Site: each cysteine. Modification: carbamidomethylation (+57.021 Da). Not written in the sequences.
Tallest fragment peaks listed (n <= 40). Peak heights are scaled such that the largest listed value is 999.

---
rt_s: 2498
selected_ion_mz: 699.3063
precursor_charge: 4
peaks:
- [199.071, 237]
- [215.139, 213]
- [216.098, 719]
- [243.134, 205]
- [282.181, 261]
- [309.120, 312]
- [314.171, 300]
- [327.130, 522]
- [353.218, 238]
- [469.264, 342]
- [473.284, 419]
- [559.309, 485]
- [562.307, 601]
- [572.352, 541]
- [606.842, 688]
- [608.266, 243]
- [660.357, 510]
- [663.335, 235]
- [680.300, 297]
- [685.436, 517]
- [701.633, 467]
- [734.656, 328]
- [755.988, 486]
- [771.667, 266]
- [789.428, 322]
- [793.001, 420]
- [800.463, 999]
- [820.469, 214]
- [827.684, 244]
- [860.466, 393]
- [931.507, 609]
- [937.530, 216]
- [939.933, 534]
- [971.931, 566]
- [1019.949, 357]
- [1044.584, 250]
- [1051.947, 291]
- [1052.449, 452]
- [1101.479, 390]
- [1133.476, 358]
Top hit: ALESQYCGEM(+15.99)M(+15.99)HSDWHDLVANIR, 99%
Share of listed intensity explained: 59%
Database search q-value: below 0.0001
Ion assignments: 215.139 = int. LE-28 | 216.098 = int. SQ | 243.134 = int. LE | 314.171 = b3 | 469.264 = y8^2 | 473.284 = y4 | 562.307 = y9^2 | 572.352 = y5 | 663.335 = y11^2 | 685.436 = y6 | 701.633 = y17^3 | 755.988 = y18^3 | 800.463 = y7 | 827.684 = y20^3 | 937.530 = y8 | 939.933 = y16-64^2 | 971.931 = y16^2 | 1019.949 = y17-64^2 | 1051.947 = y17^2 | 1052.449 = y17^2 M+1 | 1101.479 = y18-64^2 | 1133.476 = y18^2

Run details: Material from Cupriavidus necator H16 was analysed. Sample details: strain: H16 (DSM 428); genome: GCA_000009285.2; material: whole cells; setting: chemostat steady state; medium: minimal medium, ammonium limitation (fructose carbon source); dilution rate: 0.25 per hour. The sample was digested using trypsin. These are HCD spectra acquired on Q Exactive HF.